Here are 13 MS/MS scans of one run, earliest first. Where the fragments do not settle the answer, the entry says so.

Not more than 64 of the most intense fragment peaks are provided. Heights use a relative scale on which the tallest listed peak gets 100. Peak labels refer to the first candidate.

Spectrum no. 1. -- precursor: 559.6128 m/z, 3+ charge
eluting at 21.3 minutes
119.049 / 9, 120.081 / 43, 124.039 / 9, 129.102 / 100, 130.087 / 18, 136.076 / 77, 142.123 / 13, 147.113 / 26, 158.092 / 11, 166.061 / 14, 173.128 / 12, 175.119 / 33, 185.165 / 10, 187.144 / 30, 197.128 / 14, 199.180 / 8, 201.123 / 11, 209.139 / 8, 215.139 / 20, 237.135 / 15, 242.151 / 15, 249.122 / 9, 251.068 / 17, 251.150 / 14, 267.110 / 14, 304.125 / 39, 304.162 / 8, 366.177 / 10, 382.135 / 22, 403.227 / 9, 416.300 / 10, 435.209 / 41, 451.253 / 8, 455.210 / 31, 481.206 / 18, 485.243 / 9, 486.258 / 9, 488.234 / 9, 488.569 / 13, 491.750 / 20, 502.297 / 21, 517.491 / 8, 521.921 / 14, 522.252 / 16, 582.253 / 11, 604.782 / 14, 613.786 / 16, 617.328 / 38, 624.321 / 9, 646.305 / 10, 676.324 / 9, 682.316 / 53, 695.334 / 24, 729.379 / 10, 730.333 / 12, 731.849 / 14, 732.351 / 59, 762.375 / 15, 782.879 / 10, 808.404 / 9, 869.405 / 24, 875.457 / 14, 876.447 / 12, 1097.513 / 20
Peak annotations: y1+ = 175.119, y2+ = 304.162, y3+ = 403.227, y4+ = 502.297, y5+ = 617.328, y6+ = 732.351, y7+ = 869.405, y7++ = 435.209, y8++ = 491.750, y9+ = 1097.513, y10++ = 613.786, y11++ = 682.316, y11+++ = 455.210, y12++ = 731.849, y12+++ = 488.234, y13+++ = 521.921, b2+ = 215.139, b6+ = 695.334, y1-NH3+ = 158.092, y10-H2O++ = 604.782, b2-H2O+ = 197.128, a2+ = 187.144, internal VHE = 366.177, internal HED = 382.135, internal VHED = 481.206, y12+++ isotope = 488.569, y13+++ isotope = 522.252
Proposed sequence: LTVHEDIHDDVVER
Confidence in the match: confident, 99%
Not ruled out: -
Molecular formula: C71H113N21O26; Intensity explained: 48%; Order taken from the database: none

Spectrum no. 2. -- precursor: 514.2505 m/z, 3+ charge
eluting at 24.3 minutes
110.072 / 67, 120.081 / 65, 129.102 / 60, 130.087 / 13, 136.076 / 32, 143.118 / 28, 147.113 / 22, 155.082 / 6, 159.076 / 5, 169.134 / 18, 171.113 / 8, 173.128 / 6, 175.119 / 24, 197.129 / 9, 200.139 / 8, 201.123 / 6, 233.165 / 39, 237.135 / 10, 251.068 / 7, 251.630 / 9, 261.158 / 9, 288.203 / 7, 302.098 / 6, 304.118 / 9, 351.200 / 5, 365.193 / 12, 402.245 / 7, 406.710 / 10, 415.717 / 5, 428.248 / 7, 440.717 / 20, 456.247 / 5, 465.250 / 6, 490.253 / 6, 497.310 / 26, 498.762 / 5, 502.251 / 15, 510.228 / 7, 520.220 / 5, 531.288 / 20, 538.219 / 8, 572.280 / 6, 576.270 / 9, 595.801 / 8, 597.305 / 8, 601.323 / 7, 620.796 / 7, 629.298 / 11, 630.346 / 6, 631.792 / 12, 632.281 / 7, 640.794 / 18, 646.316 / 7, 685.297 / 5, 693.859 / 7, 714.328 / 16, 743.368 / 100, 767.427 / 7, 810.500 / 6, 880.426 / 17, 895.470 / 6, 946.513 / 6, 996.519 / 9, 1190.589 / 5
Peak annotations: y1+ = 175.119, y2+ = 288.203, y3+ = 402.245, y4+ = 531.288, y5+ = 646.316, y6+ = 743.368, y7+ = 880.426, y7++ = 440.717, y8++ = 490.253, y10++ = 576.270, y11++ = 640.794, y12++ = 714.328, b2+ = 261.158, y11-H2O++ = 631.792, y11-NH3++ = 632.281, a2+ = 233.165, internal VH = 237.135, internal EGD = 302.098, imm H = 110.072, imm F = 120.081
Proposed sequence: LFEGDVHPDENIR
Confidence in the match: confident, 99%
Not ruled out: -
Molecular formula: C67H101N19O23; Intensity explained: 50%; Source protein: Peroxidase (PMEA_00003783, A0AAU9WDK4); Order taken from the database: G4-D5

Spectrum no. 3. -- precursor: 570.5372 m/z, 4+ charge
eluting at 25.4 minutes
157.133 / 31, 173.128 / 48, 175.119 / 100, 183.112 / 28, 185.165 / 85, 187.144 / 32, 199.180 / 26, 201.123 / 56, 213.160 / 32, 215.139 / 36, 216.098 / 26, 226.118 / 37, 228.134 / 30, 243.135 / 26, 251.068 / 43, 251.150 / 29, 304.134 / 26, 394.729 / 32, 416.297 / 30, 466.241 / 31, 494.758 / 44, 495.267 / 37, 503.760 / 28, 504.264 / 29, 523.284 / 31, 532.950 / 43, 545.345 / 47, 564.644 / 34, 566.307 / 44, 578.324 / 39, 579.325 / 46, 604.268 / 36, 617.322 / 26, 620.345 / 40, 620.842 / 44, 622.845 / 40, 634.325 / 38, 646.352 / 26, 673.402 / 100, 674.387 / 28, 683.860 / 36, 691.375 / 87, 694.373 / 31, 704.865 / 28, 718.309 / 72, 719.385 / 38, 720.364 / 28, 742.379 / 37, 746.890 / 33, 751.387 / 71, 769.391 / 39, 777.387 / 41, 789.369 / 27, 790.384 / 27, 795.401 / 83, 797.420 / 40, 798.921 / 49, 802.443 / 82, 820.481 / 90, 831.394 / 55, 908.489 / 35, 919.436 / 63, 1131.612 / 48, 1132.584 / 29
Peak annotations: y1+ = 175.119, y5+ = 604.268, y6+ = 718.309, y7+ = 831.394, b5+ = 578.324, b7++ = 394.729, b9++ = 503.760, b11++ = 617.322, b9-H2O++ = 494.758, b9++ isotope = 504.264
Proposed sequence: RVHNAPIMSLNSQLNDDAQR
Confidence in the match: fairly confident, 90%
Not ruled out: -
Molecular formula: C93H155N33O32S; Intensity explained: 17%; Order taken from the database: R1-A5, P6-I7, M8-S9, L10-N11, S12-Q13, D16-Q19

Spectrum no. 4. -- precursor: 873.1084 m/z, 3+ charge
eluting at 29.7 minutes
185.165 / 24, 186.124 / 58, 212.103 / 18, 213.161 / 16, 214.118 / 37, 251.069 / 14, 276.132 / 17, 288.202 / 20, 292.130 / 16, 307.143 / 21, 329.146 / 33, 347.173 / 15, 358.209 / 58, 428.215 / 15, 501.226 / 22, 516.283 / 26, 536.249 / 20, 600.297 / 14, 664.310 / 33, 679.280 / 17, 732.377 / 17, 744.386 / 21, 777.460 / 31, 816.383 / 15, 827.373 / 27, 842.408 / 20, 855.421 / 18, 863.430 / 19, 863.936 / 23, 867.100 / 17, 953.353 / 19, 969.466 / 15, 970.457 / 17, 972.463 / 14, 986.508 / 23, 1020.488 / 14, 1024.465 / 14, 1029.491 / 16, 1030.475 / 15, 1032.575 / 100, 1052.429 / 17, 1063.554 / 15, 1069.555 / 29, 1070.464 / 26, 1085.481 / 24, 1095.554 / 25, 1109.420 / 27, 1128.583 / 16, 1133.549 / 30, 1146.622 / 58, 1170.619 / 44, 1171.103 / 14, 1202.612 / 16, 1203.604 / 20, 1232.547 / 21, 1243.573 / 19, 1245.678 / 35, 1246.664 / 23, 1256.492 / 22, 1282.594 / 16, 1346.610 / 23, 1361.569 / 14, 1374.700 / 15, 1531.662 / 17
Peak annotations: y3+ = 358.209, y5+ = 516.283, y7+ = 744.386, y9+ = 986.508, y10+ = 1133.549, y19++ = 1095.554, y21++ = 1202.612, b2+ = 214.118, b3+ = 329.146, b4+ = 428.215, b9+ = 1029.491, b11+ = 1243.573, y8-H2O+ = 855.421, y10-CH4SO+ = 1069.555, y17-NH3++ = 972.463, y19-CH4SO++ = 1063.554, b15-H2O++ = 863.936, a2+ = 186.124, precursor-H2O+++ = 867.100
Proposed sequence: NVDVTKQEDVDKIM(+15.99)LELDGTPNK
Confidence in the match: fairly confident, 90%
Not ruled out: -
Molecular formula: C110H185N29O42S; Intensity explained: 32%; Source protein: Enolase (PMEA_00028253, A0AAU9XQJ5); Order taken from the database: N1-V2, T5-D9, V10-D11, K12-I13, L15-E16, L17-D18, G19-T20, P21-K23

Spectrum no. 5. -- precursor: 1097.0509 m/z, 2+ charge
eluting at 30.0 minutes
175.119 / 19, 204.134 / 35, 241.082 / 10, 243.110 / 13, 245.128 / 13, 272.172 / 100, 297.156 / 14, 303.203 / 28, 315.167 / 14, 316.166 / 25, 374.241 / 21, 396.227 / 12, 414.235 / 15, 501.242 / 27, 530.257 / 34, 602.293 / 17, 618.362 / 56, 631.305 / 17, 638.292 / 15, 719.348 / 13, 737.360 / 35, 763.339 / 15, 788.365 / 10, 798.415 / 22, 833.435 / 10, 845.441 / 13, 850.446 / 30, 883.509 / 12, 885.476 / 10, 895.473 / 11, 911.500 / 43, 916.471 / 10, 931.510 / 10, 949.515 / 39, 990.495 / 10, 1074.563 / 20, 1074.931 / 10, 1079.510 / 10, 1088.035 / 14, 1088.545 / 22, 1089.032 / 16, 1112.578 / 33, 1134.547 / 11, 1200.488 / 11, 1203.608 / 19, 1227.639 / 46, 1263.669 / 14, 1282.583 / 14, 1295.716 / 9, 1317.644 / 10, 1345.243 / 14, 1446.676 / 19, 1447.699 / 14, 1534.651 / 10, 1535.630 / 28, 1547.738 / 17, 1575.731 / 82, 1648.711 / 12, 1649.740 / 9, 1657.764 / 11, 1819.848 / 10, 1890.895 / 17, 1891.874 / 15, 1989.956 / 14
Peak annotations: y2+ = 204.134, y3+ = 303.203, y4+ = 374.241, y6+ = 618.362, y9+ = 990.495, y11+ = 1282.583, b5+ = 501.242, b6+ = 602.293, b8+ = 798.415, b9+ = 911.500, b10+ = 1074.563, b11+ = 1203.608, b12+ = 1317.644, b13+ = 1446.676, b14+ = 1575.731, b14++ = 788.365, b16+ = 1819.848, b17+ = 1890.895, b18+ = 1989.956, a14+ = 1547.738, precursor-H2O++ = 1088.035, precursor-NH3++ = 1088.545, internal PFA = 316.166
Proposed sequence: ATRGDTPVIYENEEPFAVGK
Confidence in the match: fairly confident, 90%
Not ruled out: -
Molecular formula: C97H149N25O33; Intensity explained: 42%; Order taken from the database: A1-D5, P7-V8, P15-F16, G19-K20

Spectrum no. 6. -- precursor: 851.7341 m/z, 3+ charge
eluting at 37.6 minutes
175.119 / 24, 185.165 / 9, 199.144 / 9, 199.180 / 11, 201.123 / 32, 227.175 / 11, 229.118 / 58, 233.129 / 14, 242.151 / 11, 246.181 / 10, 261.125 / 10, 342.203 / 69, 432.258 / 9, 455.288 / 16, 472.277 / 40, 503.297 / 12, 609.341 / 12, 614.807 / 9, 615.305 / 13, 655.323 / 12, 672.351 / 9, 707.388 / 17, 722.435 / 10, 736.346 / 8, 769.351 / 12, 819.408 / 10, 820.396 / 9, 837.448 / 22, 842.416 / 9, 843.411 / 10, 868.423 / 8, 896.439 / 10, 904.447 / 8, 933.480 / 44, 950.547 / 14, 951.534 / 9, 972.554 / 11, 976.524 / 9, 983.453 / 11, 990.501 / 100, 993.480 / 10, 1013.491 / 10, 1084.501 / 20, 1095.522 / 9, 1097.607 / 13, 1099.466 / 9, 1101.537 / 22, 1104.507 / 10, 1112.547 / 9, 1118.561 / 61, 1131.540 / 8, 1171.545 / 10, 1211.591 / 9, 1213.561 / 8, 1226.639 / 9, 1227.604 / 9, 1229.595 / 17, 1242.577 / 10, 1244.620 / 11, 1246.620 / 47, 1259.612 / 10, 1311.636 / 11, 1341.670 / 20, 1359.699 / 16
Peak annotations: y2+ = 246.181, y4+ = 472.277, y5+ = 609.341, y7+ = 837.448, y8+ = 950.547, y9+ = 1097.607, y10+ = 1226.639, y11+ = 1341.670, b6+ = 736.346, y18-NH3++ = 1095.522
Proposed sequence: SMKPYEEM(+15.99)SIDEFLDLHPEVK
Confidence in the match: fairly confident, 85%
Not ruled out: SM(+15.99)KPYEEMSIDEFLDLHPEVK, doubtful, 5%
Positional isomers that this scan does not fully resolve.
Molecular formula: C113H173N25O38S2; Intensity explained: 14%; Source protein: ATP synthase subunit d, mitochondrial (PMEA_00025873, A0AAU9W1Z4); Order taken from the database: S1-E6, E7-I10, D15-L16, P18-E19, V20-K21
Another precursor seems to contribute: DILLQQGPEGFASAVR [z=2] - y1+ = 175.119, b2+ = 229.118, b3+ = 342.203, y4+ = 432.258, b4+ = 455.288, y5+ = 503.297, y7+ = 707.388, y9+ = 933.480, y10+ = 990.501, y11+ = 1118.561, y12+ = 1246.620, y13+ = 1359.699

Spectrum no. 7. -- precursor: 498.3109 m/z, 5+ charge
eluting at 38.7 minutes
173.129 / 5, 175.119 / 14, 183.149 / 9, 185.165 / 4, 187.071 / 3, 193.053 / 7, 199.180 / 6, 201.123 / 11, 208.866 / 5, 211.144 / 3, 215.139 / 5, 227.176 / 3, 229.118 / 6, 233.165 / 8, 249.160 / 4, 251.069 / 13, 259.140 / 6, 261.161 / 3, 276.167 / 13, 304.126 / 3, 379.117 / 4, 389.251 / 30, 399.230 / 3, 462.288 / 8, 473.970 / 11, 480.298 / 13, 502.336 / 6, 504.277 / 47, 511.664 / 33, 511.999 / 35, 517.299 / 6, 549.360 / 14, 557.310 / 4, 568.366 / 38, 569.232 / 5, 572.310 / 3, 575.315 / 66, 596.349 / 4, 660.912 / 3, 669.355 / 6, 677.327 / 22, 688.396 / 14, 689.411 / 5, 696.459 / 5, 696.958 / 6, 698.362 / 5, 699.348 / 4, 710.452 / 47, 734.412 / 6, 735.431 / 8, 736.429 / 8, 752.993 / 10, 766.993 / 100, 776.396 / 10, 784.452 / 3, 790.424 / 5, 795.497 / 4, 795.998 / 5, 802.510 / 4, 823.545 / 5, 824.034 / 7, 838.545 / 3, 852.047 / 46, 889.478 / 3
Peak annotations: y1+ = 175.119, y2+ = 276.167, y3+ = 389.251, y4+ = 504.277, y5+ = 575.315, y6+ = 688.396, b12++ = 660.912, b13++ = 710.452, b13+++ = 473.970, b14++ = 766.993, b14+++ = 511.664, b15+++ = 549.360, b16++ = 852.047, b16+++ = 568.366, y2-NH3+ = 259.140, y5-H2O+ = 557.310, internal PI-CO = 183.149, internal AD = 187.071, internal LL-CO = 199.180, internal DI-CO = 201.123, internal PI = 211.144, internal IT = 215.139, internal LL = 227.176, internal DI = 229.118, b14+++ isotope = 511.999
Proposed sequence: VALRKPGFVRPVVLLGPIADITR
Confidence in the match: confident, 99%
Not ruled out: -
Molecular formula: C116H199N33O27; Intensity explained: 71%; Order taken from the database: V1-V12

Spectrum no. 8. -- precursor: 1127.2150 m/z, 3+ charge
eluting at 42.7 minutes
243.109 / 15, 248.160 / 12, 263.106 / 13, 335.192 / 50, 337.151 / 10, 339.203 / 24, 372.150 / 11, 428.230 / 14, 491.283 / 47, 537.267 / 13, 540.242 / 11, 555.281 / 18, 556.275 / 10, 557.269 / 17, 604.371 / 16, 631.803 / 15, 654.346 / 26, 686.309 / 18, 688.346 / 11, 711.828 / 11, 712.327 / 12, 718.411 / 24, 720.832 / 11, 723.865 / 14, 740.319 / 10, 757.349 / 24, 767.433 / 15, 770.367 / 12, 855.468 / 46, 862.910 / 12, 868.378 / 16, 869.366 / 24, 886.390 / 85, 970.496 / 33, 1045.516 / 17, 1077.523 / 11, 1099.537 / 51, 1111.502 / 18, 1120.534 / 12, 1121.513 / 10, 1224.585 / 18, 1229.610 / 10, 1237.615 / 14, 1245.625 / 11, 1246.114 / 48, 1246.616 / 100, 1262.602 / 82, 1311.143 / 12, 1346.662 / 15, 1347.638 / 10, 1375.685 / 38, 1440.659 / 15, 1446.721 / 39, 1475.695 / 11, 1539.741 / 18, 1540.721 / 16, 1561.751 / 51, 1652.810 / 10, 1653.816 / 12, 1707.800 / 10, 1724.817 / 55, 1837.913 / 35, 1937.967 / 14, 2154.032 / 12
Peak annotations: y2+ = 248.160, y3+ = 335.192, y5+ = 491.283, y6+ = 604.371, y7+ = 718.411, y8+ = 855.468, y9+ = 970.496, y10+ = 1099.537, y11+ = 1262.602, y11++ = 631.803, y12+ = 1375.685, y12++ = 688.346, y13+ = 1446.721, y13++ = 723.865, y14+ = 1561.751, y15+ = 1724.817, y15++ = 862.910, y16+ = 1837.913, y27++ = 1540.721, y15-NH3+ = 1707.800, b5-H2O+ = 540.242, b7-H2O+ = 740.319, b8-H2O+ = 869.366, internal PQL = 339.203
Proposed sequence: GKNEEEAEPQLSVMLYDALYEDHNIGVSTK
Confidence in the match: fairly confident, 90%
Not ruled out: -
Molecular formula: C146H227N37O53S; Intensity explained: 49%; Source protein: Aminotransferase class V domain-containing protein (pdam_00012627, A0A3M6UCN8); Order taken from the database: G1-N3, E4-M14, G26-V27, T29-K30

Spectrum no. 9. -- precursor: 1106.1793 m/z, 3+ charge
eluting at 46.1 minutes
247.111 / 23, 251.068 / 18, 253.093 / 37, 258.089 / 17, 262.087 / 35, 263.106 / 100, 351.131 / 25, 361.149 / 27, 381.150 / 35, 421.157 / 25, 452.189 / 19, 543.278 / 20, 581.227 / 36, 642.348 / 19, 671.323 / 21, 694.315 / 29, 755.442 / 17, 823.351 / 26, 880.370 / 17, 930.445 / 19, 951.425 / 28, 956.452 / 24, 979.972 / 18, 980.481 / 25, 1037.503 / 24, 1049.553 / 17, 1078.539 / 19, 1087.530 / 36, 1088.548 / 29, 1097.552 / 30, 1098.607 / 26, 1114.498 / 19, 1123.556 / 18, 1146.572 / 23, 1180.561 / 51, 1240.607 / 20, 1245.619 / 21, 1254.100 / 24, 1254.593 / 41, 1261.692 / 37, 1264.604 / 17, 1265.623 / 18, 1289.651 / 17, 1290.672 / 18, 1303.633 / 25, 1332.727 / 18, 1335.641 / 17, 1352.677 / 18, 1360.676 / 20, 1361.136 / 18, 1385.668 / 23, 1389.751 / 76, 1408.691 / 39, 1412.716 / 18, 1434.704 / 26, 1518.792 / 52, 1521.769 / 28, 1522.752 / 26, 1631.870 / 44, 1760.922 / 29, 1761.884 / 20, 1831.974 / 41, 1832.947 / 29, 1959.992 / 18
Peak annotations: y3+ = 351.131, b5+ = 543.278, b6+ = 642.348, b7+ = 755.442, b10+ = 1146.572, b11+ = 1245.619, b17++ = 930.445, b18++ = 979.972, b20++ = 1087.530, b22++ = 1180.561, b23++ = 1254.100, b24++ = 1303.633, b20-H2O++ = 1078.539, b18++ isotope = 980.481, b23++ isotope = 1254.593
Proposed sequence: AKEVDVLFEDVGEHAGYVNTADFVNM(+15.99)VMSN
Confidence in the match: leaning, 70%
Not ruled out: AKEVDVLFEDVGEHAGYVNTADFVNMVM(+15.99)SN, doubtful, 20%
Positional isomers that this scan does not fully resolve.
Source protein: EF-hand domain-containing protein (pdam_00015539, A0A3M6UFQ5)
Another precursor seems to contribute: DHQAELEGAYNELLQLAAAR [z=2] - b2+ = 253.093, b3+ = 381.150, b4+ = 452.189, b6+ = 694.315, b9+ = 951.425, y11+ = 1261.692, y12+ = 1332.727, y13+ = 1389.751, y14+ = 1518.792, y16+ = 1760.922, y17+ = 1831.974

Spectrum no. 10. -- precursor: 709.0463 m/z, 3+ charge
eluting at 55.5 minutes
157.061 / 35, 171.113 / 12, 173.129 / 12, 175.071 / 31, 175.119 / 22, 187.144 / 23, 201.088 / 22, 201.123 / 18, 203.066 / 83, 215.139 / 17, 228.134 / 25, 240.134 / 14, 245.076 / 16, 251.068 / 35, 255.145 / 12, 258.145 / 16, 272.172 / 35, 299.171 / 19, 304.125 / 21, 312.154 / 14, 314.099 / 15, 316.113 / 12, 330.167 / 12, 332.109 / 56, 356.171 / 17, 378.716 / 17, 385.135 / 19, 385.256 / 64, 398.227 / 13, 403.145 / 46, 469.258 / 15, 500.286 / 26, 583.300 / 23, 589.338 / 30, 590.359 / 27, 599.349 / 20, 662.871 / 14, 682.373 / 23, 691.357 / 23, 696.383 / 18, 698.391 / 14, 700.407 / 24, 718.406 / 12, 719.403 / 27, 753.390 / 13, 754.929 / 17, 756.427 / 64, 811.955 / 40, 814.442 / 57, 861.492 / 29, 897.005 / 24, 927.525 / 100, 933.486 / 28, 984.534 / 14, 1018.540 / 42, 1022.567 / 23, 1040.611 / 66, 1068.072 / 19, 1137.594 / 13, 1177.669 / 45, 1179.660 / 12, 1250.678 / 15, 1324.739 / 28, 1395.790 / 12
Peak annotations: y1+ = 175.119, y2+ = 272.172, y3+ = 385.256, y4+ = 500.286, y5+ = 599.349, y7+ = 814.442, y8+ = 927.525, y9+ = 1040.611, y10+ = 1177.669, y10++ = 589.338, y11+ = 1324.739, y11++ = 662.871, y12++ = 698.391, y13++ = 754.929, y14++ = 811.955, y15++ = 861.492, y16++ = 897.005, b2+ = 203.066, b3+ = 332.109, b4+ = 403.145, y2-NH3+ = 255.145, b3-H2O+ = 314.099, b4-H2O+ = 385.135, a2+ = 175.071, internal AV = 171.113, internal TV-CO = 173.129, internal EA = 201.088, internal TV = 201.123, internal NL = 228.134, internal DE = 245.076, internal NLA = 299.171, internal DEA = 316.113, internal AFH = 356.171, internal LAFH = 469.258
Proposed sequence: SDEAVNLAFHILNTVDIPR at M+1
Confidence in the match: fairly confident, 90%
Not ruled out: -
Molecular formula: C94H150N26O30; Intensity explained: 62%; Order taken from the database: S1-D2, N13-T14

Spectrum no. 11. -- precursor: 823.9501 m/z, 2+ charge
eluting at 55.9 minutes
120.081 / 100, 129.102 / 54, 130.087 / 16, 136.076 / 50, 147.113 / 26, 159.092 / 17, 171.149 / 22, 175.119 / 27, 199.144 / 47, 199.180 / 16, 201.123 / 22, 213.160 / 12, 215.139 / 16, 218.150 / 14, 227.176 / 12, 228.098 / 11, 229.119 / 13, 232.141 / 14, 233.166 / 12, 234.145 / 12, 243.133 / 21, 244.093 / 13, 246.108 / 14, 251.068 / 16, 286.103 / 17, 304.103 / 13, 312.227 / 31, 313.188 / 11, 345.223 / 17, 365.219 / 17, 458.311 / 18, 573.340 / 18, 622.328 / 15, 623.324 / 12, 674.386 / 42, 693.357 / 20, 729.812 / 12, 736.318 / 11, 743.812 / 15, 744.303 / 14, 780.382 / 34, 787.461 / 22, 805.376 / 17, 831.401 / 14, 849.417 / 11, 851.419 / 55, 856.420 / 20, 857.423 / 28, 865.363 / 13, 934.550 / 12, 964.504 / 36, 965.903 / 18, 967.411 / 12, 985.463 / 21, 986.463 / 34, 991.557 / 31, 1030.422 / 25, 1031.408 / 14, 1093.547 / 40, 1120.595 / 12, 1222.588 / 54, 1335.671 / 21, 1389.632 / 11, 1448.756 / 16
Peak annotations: y1+ = 175.119, y3+ = 345.223, y6+ = 780.382, y7+ = 851.419, y8+ = 964.504, y9+ = 1093.547, y10+ = 1222.588, y11+ = 1335.671, y12+ = 1448.756, b2+ = 199.144, b3+ = 312.227, a2+ = 171.149, imm F = 120.081
Proposed sequence: VVLLEELAC(+57.02)QFGLR
Confidence in the match: confident, 99%
Not ruled out: -
Molecular formula: C74H123N19O21S; Intensity explained: 35%; Order taken from the database: C9-F11, G12-L13

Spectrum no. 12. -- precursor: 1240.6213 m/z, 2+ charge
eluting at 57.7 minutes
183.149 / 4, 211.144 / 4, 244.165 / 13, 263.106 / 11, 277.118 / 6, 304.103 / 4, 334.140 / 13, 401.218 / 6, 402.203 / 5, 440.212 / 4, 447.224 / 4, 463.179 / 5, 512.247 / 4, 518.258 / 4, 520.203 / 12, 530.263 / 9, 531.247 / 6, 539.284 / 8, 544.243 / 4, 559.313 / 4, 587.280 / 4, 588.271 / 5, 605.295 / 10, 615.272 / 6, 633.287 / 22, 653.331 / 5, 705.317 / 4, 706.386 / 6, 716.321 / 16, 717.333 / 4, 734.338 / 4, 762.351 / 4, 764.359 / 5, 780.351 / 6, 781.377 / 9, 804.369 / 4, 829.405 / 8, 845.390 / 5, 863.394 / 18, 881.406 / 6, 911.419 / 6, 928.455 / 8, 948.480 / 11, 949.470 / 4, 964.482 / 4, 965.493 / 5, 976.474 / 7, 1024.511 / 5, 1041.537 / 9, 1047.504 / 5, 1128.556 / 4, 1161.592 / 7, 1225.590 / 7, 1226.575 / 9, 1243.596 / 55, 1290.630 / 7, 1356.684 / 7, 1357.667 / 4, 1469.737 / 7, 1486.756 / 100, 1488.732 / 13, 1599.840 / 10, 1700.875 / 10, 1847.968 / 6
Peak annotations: y2+ = 244.165, y5+ = 559.313, y6+ = 706.386, y8+ = 948.480, y10+ = 1161.592, y11+ = 1290.630, y13+ = 1486.756, y14+ = 1599.840, y15+ = 1700.875, y16+ = 1847.968, b3+ = 334.140, b4+ = 463.179, b5+ = 520.203, b6+ = 633.287, b7+ = 780.351, b8+ = 881.406, y13-NH3+ = 1469.737, b6-H2O+ = 615.272, b7-H2O+ = 762.351, b8-H2O+ = 863.394, b9-H2O+ = 976.474, a6+ = 605.295, internal IP-CO = 183.149, internal IP = 211.144, internal FE = 277.118, internal PVEN = 440.212, internal FEGL = 447.224, internal PVENV = 539.284, internal PVENVN = 653.331
Proposed sequence: DAFEGLFTIPVENVNQFLSDPK
Confidence in the match: confident, 99%
Not ruled out: -
Molecular formula: C114H170N26O36; Intensity explained: 55%; Order taken from the database: D1-F3, P10-V11, N13-V14, N15-Q16, L18-D20, P21-K22

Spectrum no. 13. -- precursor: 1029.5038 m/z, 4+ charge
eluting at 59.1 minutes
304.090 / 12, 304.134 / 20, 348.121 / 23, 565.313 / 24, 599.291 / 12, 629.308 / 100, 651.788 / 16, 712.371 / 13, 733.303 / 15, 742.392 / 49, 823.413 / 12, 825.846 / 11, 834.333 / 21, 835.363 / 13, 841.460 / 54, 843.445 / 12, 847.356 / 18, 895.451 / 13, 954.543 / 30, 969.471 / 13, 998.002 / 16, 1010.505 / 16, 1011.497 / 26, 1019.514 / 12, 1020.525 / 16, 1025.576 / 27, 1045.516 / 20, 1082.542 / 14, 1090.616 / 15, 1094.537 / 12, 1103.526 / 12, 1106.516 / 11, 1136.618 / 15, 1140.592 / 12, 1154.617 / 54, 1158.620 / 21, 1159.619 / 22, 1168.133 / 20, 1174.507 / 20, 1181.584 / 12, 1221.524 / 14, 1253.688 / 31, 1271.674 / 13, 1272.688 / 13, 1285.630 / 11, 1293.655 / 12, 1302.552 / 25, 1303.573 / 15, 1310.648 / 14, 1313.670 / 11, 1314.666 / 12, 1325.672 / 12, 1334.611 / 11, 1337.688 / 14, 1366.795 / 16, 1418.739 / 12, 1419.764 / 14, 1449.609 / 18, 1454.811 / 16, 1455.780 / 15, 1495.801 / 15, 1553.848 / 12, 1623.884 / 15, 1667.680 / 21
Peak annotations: y5+ = 629.308, y6+ = 742.392, y7+ = 841.460, y8+ = 954.543, y9+ = 1025.576, y10+ = 1154.617, y11+ = 1253.688, y12+ = 1366.795, y13+ = 1495.801, y14+ = 1623.884, y21++ = 1168.133, y24++ = 1325.672, b3+ = 348.121, b7+ = 847.356, b10+ = 1174.507, b11+ = 1302.552, b11++ = 651.788, b12++ = 733.303, b14+ = 1667.680, b14++ = 834.333, y10-CH4SO+ = 1090.616, y10-H2O+ = 1136.618, y21-NH3++ = 1159.619, b14-NH3++ = 825.846
Proposed sequence: AM(+15.99)EVDERPTEQYSDIGGLDQQIQELVEAIVLPM(+15.99)THK
Confidence in the match: fairly confident, 90%
Not ruled out: -
Molecular formula: C176H284N46O63S2; Intensity explained: 53%; Source protein: AAA+ ATPase domain-containing protein (pdam_00003180, A0A3M6UAY9); Order taken from the database: A1-E3, V4-R7, P8-E10, S13-D14, G16-I22, P32-K36

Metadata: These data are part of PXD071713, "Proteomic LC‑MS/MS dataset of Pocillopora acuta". Organism of origin: Pocillopora acuta. Recorded for this sample: material: whole larvae (pool of 10); time: planula larva. Proteins were digested with trypsin. Instrument and fragmentation method: Q Exactive HF, HCD.